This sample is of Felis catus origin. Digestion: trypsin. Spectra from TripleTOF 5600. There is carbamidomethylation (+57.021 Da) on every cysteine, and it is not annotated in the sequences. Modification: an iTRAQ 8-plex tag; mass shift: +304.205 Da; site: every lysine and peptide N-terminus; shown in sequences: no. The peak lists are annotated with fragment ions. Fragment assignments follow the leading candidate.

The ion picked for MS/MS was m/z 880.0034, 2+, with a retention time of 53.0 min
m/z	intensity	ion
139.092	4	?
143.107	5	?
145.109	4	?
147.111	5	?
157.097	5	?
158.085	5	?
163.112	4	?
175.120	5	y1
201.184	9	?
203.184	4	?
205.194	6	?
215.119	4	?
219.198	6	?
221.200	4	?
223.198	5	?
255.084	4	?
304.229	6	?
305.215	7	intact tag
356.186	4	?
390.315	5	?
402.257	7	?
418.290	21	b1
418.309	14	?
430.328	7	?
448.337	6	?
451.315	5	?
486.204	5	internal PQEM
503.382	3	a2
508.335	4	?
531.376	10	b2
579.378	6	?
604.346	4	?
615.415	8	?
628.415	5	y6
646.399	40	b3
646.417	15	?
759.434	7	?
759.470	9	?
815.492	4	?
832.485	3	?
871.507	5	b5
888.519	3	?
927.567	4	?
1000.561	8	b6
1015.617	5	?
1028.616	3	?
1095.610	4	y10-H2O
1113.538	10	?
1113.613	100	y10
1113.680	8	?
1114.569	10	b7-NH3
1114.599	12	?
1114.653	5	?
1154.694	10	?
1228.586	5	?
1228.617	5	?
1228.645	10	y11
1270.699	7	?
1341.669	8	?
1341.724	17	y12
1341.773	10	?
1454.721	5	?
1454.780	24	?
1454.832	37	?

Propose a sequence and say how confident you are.
LLDPQEMLGLLGR
ID confidence: 99%

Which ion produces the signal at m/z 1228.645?
m/z: 1228.645 | Ion: y11 | Description: the last 11 residues (DPQEMLGLLGR), charge 1+

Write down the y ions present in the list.
y1, y6, y10, y11 and y12.

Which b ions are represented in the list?
b1, b2, b3, b5 and b6.